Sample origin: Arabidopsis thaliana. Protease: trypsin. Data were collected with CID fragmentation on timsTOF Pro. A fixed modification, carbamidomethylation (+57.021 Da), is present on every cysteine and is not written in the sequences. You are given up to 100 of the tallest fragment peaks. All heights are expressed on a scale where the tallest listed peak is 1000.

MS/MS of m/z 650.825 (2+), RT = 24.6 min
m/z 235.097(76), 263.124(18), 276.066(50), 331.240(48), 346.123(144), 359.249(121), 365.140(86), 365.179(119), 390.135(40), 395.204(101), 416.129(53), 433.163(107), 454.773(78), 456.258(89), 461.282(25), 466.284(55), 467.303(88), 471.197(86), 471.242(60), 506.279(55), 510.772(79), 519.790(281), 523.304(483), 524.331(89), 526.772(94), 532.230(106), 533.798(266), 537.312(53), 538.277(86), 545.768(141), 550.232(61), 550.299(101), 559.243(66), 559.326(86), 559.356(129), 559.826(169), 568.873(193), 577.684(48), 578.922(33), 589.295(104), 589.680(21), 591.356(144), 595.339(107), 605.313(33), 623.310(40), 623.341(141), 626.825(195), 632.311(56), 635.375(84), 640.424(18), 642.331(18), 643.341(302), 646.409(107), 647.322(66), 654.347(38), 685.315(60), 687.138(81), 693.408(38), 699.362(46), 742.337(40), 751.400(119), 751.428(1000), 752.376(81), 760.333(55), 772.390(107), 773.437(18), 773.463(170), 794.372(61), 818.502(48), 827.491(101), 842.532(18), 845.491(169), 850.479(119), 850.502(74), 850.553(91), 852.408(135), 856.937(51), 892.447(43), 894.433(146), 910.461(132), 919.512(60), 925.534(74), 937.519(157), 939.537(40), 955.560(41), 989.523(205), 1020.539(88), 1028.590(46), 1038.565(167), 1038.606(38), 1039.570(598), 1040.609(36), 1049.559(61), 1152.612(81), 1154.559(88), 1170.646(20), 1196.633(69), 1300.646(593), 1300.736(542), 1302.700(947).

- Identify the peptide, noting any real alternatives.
  MMTSVVEGYRK (almost certain)

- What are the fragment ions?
  235.097 [a2], 346.123 [b3-H2O], 433.163 [b4-H2O], 466.284 [y3], 506.279 [y4-NH3], 510.772 [y9-H2O 2+], 519.790 [y9 2+], 523.304 [y4], 532.230 [b5-H2O], 550.232 [b5], 751.400 [y6], 760.333 [b7-H2O], 850.479 [y7], 919.512 [y8-H2O], 937.519 [y8], 1020.539 [y9-H2O], 1038.565 [y9], 1154.559 [b10], 1300.646 [precursor]

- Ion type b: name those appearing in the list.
  b5 and b10.

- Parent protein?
  Uncharacterized protein F9D24.20 (ECAP, Q9M2K5), residues 649 to 659 (other genes whose proteins hold it: 1).

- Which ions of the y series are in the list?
  y3, y4, y6, y7, y8 and y9.